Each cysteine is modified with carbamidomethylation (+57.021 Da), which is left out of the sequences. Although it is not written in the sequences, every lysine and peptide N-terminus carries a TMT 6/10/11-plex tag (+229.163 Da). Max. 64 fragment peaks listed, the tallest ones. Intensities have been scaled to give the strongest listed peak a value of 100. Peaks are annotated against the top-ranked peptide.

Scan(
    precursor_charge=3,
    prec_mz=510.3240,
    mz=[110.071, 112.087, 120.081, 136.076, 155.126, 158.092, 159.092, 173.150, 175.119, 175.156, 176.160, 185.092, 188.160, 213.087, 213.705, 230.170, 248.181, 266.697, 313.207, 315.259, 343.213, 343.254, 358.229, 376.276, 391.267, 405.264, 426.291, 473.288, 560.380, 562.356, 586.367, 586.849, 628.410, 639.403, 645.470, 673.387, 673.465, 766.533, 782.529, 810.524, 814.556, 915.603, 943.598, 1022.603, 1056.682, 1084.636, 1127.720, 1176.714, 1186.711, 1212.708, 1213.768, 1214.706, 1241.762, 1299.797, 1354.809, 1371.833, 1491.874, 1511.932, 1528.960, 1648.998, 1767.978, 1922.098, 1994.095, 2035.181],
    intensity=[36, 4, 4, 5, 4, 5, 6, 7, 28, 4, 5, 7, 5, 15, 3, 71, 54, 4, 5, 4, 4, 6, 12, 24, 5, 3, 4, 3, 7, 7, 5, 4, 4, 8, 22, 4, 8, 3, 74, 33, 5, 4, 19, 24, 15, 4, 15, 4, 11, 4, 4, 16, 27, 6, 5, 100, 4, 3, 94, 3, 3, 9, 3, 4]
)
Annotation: 175.119 y1 +R; 473.288 y4 +ANI; 586.367 y5 +L; 358.229 y7^3+ +KE; 1186.711 y8 +N; 343.254 b1 +I; 814.556 b3 +NK; 943.598 b4 +E; 1056.682 b5 +L; 1127.720 b6 +A; 1241.762 b7 +N; 158.092 y1-NH3; 315.259 a1; 915.603 a4; 1213.768 a7; 1528.960 precursor; 112.087 R-NH3 immonium; 230.170 intact tag
Top candidate: INKELANIR
Reliability: near certain
PTMs: only the fixed ones
Chemical formula: C62[13C]8H123N17[15N]2O18
Precursor mass error: -0.1 ppm
Bond coverage: 8 of 8
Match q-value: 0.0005
Precursor neutral mass: 1527.950 Da

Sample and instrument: The sample derives from Homo sapiens. Sample details: material: esophageal biopsy; multiplexed: Barrett's esophagus, paired adjacent normal and non-Barrett's control biopsies. The digestion used trypsin. Source instrument: Q Exactive HF-X. Peaks come from MaxQuant's processed lists, in which most multiply charged fragments are given as 1+.